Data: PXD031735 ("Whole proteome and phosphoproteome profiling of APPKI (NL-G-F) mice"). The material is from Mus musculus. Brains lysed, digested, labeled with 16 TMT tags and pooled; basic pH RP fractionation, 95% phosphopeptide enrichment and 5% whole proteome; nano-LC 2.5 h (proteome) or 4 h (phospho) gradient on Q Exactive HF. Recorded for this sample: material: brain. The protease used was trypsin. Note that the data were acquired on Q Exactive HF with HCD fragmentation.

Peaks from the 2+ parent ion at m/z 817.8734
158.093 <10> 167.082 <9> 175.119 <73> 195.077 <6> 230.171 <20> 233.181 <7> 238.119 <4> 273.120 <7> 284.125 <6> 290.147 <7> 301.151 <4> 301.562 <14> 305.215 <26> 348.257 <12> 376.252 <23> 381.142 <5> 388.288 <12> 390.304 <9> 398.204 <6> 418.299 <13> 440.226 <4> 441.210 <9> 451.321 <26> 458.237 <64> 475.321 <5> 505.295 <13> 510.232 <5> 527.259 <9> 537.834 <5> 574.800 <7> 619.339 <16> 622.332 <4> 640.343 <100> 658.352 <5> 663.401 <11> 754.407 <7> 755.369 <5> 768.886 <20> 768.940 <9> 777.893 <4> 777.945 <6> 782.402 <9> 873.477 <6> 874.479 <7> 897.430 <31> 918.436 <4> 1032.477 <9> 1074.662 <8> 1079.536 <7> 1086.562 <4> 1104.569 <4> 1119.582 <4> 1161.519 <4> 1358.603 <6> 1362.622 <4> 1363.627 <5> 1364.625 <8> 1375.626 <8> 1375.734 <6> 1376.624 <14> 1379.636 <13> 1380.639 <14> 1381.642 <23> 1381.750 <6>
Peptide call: [TMTpro]-AENYDIS[Phospho]PADR, probability 99%
Mods: a TMTpro tag on the N-terminus and phosphorylation on S7 | Calculated mass: 1633.7310 Da | Precursor mass error: +0.8 ppm | Share of listed intensity explained: 59% | Cleavages seen: 8 of 10 | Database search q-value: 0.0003 | Neutral mass: 1633.732 Da | Order not shown by the fragments: I6-S7, P8-A9
Peaks accounted for: 158.093 (y1-17), 175.119 (y1), 273.120 (y2-17), 284.125 (int. PAD), 290.147 (y2), 305.215 (cleaved tag), 348.257 (a1), 376.252 (b1), 440.226 (y4-18), 441.210 (y4-17), 458.237 (y4), 505.295 (b2), 527.259 (y5-98), 619.339 (b3), 640.343 (y6-98), 754.407 (a4), 755.369 (y7-98), 768.886 (parent-98^2+), 782.402 (b4), 897.430 (b5), 918.436 (y8-98), 1032.477 (y9-98), 1079.536 (b7-98), 1161.519 (y10-98)